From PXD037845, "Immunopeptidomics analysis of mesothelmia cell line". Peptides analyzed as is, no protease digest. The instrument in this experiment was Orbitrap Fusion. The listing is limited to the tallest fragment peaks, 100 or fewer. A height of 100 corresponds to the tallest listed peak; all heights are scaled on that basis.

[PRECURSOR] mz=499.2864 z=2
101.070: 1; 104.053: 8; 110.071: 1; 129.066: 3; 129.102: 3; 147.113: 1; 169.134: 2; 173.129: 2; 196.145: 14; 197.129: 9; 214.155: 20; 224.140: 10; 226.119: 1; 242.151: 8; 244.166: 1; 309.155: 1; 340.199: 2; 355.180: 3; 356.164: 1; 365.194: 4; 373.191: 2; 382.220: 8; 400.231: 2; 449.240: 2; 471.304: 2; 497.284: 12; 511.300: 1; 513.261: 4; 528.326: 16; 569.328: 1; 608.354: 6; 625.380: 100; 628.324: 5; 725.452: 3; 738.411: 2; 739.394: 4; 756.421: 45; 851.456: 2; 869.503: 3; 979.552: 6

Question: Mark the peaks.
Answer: 147.113 y1 +K, 244.166 y2 +P, 471.304 y4 +AR, 528.326 y5 +G, 625.380 y6 +P, 756.421 y7 +M, 869.503 y8 +I, 242.151 b2 +QI, 373.191 b3 +M, 851.456 b8, 129.102 y1-H2O, 511.300 y5-NH3, 608.354 y6-NH3, 739.394 y7-NH3, 224.140 b2-H2O, 355.180 b3-H2O, 356.164 b3-NH3, 101.070 a1, 214.155 a2, 129.066 int GA, 226.119 int PGA, 382.220 int PGAR, 104.053 imm. M

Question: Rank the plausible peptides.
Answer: QIMPGARPK (0.99)

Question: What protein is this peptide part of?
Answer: G-protein coupled receptor-associated sorting protein 1 (GPRASP1, Q5JY77), residues 45 to 53.

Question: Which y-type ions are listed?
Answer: y1, y2, y4, y5, y6, y7 and y8.

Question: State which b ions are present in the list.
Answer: b2, b3 and b8.

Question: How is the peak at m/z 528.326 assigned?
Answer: At m/z 528.326: y5, corresponding to the last 5 residues (GARPK), charge 1+.